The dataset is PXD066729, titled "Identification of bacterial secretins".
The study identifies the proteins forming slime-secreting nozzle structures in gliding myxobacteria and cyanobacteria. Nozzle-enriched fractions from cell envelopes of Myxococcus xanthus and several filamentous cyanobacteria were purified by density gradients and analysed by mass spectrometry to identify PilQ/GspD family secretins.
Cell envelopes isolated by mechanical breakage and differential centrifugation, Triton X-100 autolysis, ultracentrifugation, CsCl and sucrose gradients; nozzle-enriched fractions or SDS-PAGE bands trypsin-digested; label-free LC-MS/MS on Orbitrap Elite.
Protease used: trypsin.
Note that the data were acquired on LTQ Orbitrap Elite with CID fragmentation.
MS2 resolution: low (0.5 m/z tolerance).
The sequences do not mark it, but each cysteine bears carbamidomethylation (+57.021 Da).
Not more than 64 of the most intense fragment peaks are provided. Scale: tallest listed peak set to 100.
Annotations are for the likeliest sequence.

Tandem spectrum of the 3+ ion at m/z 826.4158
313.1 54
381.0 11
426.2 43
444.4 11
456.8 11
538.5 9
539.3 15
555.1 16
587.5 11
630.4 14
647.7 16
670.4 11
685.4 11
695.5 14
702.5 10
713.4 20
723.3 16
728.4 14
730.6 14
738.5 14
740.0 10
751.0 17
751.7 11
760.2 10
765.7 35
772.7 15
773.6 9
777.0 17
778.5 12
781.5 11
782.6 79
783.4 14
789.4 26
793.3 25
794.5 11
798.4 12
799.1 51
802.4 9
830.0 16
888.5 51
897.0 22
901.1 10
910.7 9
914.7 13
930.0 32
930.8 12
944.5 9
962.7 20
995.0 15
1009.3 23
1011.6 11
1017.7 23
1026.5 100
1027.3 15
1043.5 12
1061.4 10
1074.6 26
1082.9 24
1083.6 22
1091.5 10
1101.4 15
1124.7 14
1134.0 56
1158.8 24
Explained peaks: [(444.4, "y_4"), (685.4, "y_6 +LQ"), (1043.5, "y_9 +END"), (888.5, "y_15^2+"), (1026.5, "y_17^2+ +EM[Oxidation]"), (1082.9, "y_18^2+ +I"), (1134.0, "y_19^2+ +T"), (313.1, "b_3 +PNT"), (426.2, "b_4 +I"), (587.5, "b_10^2+"), (782.6, "b_13^2+ +FNE"), (897.0, "b_15^2+ +ND"), (555.1, "b_5 or y_14^3+")]
ID: PNTIEM[Oxidation]LSDRFNENDLQLIAK [99%]
Molecular formula: C106H173N29O37S | Protein: Penicillin-binding protein activator LpoB (MXAN_5684, Q1D0K1) | Observed mass: 2476.226 Da